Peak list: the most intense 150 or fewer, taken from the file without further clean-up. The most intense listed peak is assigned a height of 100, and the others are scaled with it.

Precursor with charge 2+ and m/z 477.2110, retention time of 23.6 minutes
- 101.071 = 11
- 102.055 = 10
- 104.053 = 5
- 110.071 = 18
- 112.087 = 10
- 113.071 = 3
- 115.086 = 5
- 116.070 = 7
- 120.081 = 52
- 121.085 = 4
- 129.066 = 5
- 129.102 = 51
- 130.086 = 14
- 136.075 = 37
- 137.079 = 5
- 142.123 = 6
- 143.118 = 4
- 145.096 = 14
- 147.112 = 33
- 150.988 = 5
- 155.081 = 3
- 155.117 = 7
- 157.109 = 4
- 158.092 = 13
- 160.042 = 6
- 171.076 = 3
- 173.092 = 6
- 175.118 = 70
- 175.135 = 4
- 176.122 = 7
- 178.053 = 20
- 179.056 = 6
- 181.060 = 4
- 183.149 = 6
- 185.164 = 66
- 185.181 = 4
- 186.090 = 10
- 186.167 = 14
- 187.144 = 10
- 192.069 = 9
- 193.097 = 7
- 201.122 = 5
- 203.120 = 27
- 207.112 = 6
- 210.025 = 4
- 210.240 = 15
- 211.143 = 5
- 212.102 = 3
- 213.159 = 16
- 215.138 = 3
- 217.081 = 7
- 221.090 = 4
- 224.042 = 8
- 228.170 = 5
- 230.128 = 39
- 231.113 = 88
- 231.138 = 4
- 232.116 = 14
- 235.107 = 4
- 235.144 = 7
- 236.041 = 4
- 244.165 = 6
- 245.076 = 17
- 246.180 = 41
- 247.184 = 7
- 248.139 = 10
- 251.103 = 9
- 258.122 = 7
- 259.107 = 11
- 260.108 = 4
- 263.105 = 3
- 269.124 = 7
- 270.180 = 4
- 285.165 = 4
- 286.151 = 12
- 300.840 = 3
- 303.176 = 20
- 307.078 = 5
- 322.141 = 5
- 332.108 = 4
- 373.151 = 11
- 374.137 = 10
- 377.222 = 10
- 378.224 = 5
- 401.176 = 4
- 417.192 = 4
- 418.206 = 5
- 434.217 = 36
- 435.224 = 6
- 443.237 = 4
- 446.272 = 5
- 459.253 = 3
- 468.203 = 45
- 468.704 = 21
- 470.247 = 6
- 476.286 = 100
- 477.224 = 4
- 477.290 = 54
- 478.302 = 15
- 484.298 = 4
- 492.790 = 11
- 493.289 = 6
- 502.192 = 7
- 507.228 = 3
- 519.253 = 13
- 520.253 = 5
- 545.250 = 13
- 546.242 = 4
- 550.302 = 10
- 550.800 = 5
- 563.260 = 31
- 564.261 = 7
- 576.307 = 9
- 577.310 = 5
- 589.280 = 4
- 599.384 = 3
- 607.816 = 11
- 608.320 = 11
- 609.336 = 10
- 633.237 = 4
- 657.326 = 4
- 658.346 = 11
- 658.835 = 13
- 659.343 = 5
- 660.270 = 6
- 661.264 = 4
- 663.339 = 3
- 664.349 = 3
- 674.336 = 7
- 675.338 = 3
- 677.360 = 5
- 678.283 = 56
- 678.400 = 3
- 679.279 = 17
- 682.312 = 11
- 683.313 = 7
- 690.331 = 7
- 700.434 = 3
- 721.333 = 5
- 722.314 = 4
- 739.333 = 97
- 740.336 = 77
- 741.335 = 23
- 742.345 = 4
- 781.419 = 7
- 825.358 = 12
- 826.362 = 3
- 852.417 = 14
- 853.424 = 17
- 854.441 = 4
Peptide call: QFDEMQR (0.99)
Mods: none
Error: +0.2 ppm
Intensity explained: 27%
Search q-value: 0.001
Fragment annotation:
m/z 101.071: a1
m/z 102.055: imm(E)
m/z 104.053: imm(M)
m/z 112.087: imm(R-17)
m/z 120.081: imm(F)
m/z 121.085: imm(F) M+1
m/z 157.109: y1-18
m/z 158.092: y1-17
m/z 175.118: y1
m/z 176.122: y1 M+1
m/z 248.139: a2
m/z 258.122: b2-18
m/z 259.107: b2-17
m/z 260.108: b2-17 M+1
m/z 285.165: y2-18
m/z 286.151: y2-17
m/z 303.176: y2
m/z 373.151: b3-18
m/z 374.137: b3-17
m/z 417.192: y3-17
m/z 434.217: y3
m/z 435.224: y3 M+1
m/z 468.203: p-18^2+
m/z 468.704: p-18^2+ M+1
m/z 502.192: b4-18
m/z 545.250: y4-18
m/z 563.260: y4
m/z 564.261: y4 M+1
m/z 633.237: b5-18
m/z 660.270: y5-18
m/z 661.264: y5-17
m/z 678.283: y5
m/z 825.358: y6
m/z 826.362: y6 M+1

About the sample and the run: Proteins were subjected to digestion with trypsin. Instrument: Q Exactive HF.